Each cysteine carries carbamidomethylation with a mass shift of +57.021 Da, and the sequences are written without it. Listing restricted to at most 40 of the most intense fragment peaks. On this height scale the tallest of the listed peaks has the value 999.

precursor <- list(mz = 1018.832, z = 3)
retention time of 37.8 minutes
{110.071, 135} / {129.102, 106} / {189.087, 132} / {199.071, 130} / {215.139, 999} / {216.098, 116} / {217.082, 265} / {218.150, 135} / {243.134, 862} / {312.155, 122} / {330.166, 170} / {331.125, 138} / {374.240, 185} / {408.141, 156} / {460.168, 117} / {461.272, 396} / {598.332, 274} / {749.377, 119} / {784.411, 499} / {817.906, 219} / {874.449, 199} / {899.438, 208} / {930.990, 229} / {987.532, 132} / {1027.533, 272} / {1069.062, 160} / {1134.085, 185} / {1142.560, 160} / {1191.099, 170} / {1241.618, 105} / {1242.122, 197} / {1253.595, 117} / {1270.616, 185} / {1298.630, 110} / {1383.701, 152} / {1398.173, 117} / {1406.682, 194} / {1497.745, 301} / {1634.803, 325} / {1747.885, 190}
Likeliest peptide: IESENTDEYIILHNIQDKDWHSGVAK 99%
PTMs: none; Calculated mass: 3053.4730 Da; Matched intensity: 97%; Cleavages seen: 20 of 25; Protein match: Peptidase M6 (CTM62_02565, A0A2D3L5B1); Taxon: Prevotella intermedia; Measured neutral mass: 3053.474 Da; Order not fixed by the main ion series: I1-E2, E4-N5, D7-E8, G23-V24, A25-K26
Identified fragments:
{110.071, 135} H immonium / {129.102, 106} y1-H2O / {189.087, 132} int(ES-CO) / {199.071, 130} int(ES-H2O) / {215.139, 999} a2 / {216.098, 116} int(NT) / {217.082, 265} int(ES) / {218.150, 135} y2 / {243.134, 862} b2 / {312.155, 122} b3-H2O / {330.166, 170} b3 / {331.125, 138} int(SEN) / {374.240, 185} y4 / {408.141, 156} int(DEY) / {460.168, 117} int(ESEN) / {461.272, 396} y5 / {598.332, 274} y6 / {749.377, 119} y13^2 / {784.411, 499} y7 / {817.906, 219} y14^2 / {874.449, 199} y15^2 / {899.438, 208} y8 / {930.990, 229} y16^2 / {987.532, 132} y17^2 / {1027.533, 272} y9 / {1069.062, 160} y18^2 / {1134.085, 185} unassigned / {1142.560, 160} y10 / {1191.099, 170} y20^2 / {1241.618, 105} y21^2 / {1242.122, 197} y21^2 M+1 / {1253.595, 117} y11-NH3 / {1270.616, 185} y11 / {1298.630, 110} unassigned / {1383.701, 152} y12 / {1398.173, 117} y24-NH3^2 / {1406.682, 194} y24^2 / {1497.745, 301} y13 / {1634.803, 325} y14 / {1747.885, 190} y15

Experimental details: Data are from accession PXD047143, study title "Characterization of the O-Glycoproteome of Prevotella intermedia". Sample from Prevotella intermedia ATCC 25611 = DSM 20706. Sample details: strain: ATCC 25611. Proteins were digested with trypsin. For these measurements the instrument was Orbitrap Fusion Lumos.